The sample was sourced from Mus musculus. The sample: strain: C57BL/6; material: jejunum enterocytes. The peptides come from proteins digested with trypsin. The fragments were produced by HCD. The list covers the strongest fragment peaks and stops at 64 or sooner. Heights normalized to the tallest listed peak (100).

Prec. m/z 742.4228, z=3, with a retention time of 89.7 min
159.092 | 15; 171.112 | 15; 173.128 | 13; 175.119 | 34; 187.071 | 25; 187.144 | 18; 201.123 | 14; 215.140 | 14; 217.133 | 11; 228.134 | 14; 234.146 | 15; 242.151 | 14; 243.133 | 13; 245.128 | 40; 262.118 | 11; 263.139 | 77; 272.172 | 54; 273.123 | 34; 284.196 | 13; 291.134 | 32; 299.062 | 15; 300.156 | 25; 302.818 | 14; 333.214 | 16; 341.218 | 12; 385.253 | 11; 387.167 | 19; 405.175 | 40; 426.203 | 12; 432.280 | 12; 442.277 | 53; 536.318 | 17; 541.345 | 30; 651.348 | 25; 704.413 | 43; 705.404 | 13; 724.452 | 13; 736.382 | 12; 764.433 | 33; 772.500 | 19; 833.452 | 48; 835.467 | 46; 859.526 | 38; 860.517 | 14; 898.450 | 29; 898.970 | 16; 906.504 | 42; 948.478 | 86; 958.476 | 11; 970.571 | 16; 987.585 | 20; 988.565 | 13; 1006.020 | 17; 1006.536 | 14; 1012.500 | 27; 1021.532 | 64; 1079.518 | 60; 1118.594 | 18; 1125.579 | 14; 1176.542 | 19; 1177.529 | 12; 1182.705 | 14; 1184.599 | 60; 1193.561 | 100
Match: AVGIQGNLSGDLLQSGGLLVVSK
Posterior probability: 90%
Mods: none; Theoretical neutral mass: 2224.2427 Da; Explained intensity: 13%; Bonds covered: 11 of 22; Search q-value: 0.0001; Protein: Prostamide/prostaglandin F synthase (Prxl2b, Q9DB60); Protein's organism: Mus musculus; Neutral mass: 2224.247 Da; Order not fixed by the main ion series: A1-V2, Q5-D11, G16-L19, S22-K23
Peak annotations: 171.112 (b2); 228.134 (b3); 234.146 (y2); 333.214 (y3); 341.218 (b4); 432.280 (y4); 772.500 (y8); 859.526 (y9); 970.571 (y10-17); 987.585 (y10); 1012.500 (b11); 1125.579 (b12)